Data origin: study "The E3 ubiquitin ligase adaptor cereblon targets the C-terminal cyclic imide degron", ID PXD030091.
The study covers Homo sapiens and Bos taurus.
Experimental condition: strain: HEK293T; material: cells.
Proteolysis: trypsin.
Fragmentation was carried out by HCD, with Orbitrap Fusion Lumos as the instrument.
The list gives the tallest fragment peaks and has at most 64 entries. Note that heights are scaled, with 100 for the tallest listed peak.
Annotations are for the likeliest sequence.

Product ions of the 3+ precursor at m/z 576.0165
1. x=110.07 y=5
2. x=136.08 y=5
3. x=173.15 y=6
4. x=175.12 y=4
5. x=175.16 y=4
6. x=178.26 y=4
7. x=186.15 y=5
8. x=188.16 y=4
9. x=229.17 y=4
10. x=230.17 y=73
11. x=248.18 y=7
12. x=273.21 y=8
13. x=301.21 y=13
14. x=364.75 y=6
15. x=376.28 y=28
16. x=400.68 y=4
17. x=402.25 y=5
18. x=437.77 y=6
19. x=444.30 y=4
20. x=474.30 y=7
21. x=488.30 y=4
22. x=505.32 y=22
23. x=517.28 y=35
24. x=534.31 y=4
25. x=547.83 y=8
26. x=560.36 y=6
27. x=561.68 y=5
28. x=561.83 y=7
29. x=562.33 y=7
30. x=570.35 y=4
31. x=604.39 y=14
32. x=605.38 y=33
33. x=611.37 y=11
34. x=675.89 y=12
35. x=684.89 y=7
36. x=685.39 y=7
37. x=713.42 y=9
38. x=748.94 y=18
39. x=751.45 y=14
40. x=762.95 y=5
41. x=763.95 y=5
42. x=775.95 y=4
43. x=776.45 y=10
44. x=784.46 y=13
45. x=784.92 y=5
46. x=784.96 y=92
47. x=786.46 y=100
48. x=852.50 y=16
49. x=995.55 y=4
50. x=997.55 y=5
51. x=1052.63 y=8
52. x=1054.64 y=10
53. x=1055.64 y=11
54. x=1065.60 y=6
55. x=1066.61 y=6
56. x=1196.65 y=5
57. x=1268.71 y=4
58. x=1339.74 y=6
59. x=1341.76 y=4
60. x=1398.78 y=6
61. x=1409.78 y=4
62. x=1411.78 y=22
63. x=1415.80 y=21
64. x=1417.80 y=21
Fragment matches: y1 +K[+229.1629] (376.28); y2 +E (505.32); y3 +V (604.39); y4 +F (751.45); y5 +T (852.50); y6^2+ +K[+229.1629] (605.38); y8^2+ +TD (713.42); b1 +[+229.1629]-A (301.21); b2 +T (402.25); b3 +D (517.28); b4^2+ +K[+229.1629] (437.77); b5^2+ +T (488.30); b6^2+ +F (561.83); b7^2+ +V (611.37); b8^2+ +E (675.89); a1 (273.21); tag ion (230.17); b6^2+ iso1 (562.33)
Suggested sequence: [+229.1629]-ATDK[+229.1629]TFVEK[+229.1629]
Assignment confidence: 0.99
Chemical formula: C70[13C]12H135N14[15N]3O22
Calculated mass: 1725.0281 Da
Mass error: -0.3 ppm
Bond coverage: 8 of 8
Measured neutral mass: 1725.028 Da